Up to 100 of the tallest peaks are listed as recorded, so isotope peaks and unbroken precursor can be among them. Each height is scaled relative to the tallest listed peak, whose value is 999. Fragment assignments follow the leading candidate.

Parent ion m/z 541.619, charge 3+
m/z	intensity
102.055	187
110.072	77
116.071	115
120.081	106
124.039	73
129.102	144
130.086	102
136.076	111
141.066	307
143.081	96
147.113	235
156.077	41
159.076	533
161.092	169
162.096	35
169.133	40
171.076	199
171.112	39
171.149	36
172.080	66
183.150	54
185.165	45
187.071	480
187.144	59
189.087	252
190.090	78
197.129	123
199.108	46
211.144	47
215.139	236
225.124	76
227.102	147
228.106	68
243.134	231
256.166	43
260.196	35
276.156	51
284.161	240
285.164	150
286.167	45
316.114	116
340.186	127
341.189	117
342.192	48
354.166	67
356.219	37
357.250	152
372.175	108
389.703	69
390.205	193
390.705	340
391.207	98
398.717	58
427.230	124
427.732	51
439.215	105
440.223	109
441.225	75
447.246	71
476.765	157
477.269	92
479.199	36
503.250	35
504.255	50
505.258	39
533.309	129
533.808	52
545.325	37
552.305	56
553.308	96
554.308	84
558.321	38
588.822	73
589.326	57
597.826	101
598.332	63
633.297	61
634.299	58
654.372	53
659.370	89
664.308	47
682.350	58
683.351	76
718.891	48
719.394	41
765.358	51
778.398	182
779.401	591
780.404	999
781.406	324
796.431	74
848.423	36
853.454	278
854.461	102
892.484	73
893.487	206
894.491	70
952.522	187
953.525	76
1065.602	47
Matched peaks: 147.113 is y1 +K, 260.196 is y2 +L, 357.250 is y3 +P, 545.325 is y5 +ST, 659.370 is y6 +N, 796.431 is y7 +H, 398.717 is y7(2+), 853.454 is y8 +G, 427.230 is y8(2+), 952.522 is y9 +V, 476.765 is y9(2+), 1065.602 is y10 +I, 533.309 is y10(2+), 597.826 is y11(2+) +E, 654.372 is y12(2+) +L, 718.891 is y13(2+) +E, 187.071 is b2 +GE, 316.114 is b3 +E, 129.102 is y1-H2O, 130.086 is y1-NH3, 779.401 is y7-NH3, 390.205 is y7-NH3(2+), 588.822 is y11-H2O(2+), 159.076 is a2, 354.166 is internal-EEL-H2O, 356.219 is internal-LEI, 372.175 is internal-EEL, 102.055 is imm E, 110.072 is imm H, 427.732 is y8(2+) 13C, 477.269 is y9(2+) 13C, 533.808 is y10(2+) 13C, 589.326 is y11-H2O(2+) 13C, 598.332 is y11(2+) 13C, 719.394 is y13(2+) 13C, 854.461 is y8 13C, 953.525 is y9 13C
Interpretation: GEELEIVGHNSTPLK, 99%
Mods: none
Elemental formula: C70H115N19O25
Intensity explained: 41%
Stretches of unproven order: G1-E2, S11-T12

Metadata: Enzyme: trypsin. Fragmentation was carried out by HCD.